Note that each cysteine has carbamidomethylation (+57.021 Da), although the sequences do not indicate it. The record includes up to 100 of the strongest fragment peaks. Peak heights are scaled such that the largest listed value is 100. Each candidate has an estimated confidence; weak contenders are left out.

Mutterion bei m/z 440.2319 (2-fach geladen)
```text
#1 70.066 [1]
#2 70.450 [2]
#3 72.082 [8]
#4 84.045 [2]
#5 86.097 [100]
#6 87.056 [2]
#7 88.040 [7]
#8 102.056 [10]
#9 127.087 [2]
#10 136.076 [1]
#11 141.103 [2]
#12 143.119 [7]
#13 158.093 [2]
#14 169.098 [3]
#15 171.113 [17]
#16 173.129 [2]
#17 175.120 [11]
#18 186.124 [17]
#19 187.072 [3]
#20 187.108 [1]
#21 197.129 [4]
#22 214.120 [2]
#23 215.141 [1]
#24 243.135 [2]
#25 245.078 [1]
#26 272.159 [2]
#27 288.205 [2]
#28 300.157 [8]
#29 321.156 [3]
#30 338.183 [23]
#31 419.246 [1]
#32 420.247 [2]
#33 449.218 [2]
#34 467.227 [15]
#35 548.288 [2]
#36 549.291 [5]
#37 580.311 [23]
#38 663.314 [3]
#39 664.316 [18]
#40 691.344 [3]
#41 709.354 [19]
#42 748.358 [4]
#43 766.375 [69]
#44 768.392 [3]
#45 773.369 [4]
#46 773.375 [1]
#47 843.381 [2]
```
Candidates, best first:
* LGEIEYR (confidence 0.99)
Modifications: none
Molecular formula: C39H62N10O13
Monoisotopic mass: 878.4498 Da
Precursor mass error: -0.6 ppm
Share of listed intensity explained: 77%
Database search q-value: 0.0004
Source protein: Autonomous glycyl radical cofactor (grcA, A0A7H8UED2)
Protein positions: 49-55
Neutral mass: 878.449 Da
Ions assigned: 84.045 = imm(E-H2O), 86.097 = imm(L/I), 102.056 = imm(E), 136.076 = imm(Y), 143.119 = a2, 158.093 = y1-NH3, 171.113 = b2, 175.120 = y1, 187.072 = int GE, 215.141 = int EI-CO, 243.135 = int EI, 272.159 = a3, 300.157 = b3, 321.156 = y2-NH3, 338.183 = y2, 449.218 = y3-H2O, 467.227 = y3, 580.311 = y4, 691.344 = y5-H2O, 709.354 = y5, 748.358 = y6-H2O, 766.375 = y6

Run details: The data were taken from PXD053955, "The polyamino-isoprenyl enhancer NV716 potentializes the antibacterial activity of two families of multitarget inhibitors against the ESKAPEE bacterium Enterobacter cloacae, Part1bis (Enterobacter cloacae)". Source organism: Enterobacter cloacae. The sample: strain: ATCC 23355; material: cell lysate; extract: streptavidin enrichment of click-labelled proteins. Enzyme: trypsin. These spectra were measured on Q Exactive Plus. Fragment m/z values are singly charged equivalents where a charge could be assigned, and as recorded otherwise.